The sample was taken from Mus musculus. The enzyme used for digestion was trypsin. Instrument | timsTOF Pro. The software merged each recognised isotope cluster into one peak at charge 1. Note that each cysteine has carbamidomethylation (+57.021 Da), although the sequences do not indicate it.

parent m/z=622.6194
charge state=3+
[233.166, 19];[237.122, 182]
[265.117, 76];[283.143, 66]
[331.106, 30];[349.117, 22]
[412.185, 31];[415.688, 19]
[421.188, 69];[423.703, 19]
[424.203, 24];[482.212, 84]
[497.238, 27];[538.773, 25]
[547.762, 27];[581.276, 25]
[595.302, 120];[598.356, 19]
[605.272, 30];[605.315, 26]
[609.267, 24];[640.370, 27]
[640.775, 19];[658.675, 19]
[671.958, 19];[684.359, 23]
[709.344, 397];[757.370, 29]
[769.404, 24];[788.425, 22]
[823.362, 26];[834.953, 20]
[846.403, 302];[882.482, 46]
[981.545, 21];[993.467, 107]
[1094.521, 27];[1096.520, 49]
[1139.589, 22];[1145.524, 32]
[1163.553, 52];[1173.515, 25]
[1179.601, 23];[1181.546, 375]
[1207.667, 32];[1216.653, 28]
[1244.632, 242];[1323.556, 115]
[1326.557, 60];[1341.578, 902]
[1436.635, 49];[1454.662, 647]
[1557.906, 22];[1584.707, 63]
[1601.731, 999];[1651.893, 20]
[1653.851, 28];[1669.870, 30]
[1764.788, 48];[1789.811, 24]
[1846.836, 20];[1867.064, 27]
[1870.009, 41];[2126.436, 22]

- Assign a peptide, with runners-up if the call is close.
  TYFLCSTFHNLFCR
Est. probability: 0.99

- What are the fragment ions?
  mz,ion
237.122,a2
265.117,b2
331.106,internal-CST-H2O
349.117,internal-CST
412.185,b3
421.188,internal-FLC
423.703,y6²⁺
482.212,y3
497.238,y7²⁺
547.762,y8²⁺
595.302,y4
709.344,y5
846.403,y6
993.467,y7
1094.521,y8
1181.546,y9
1323.556,y10-H2O
1341.578,y10
1454.662,y11
1584.707,y12-NH3
1601.731,y12
1764.788,y13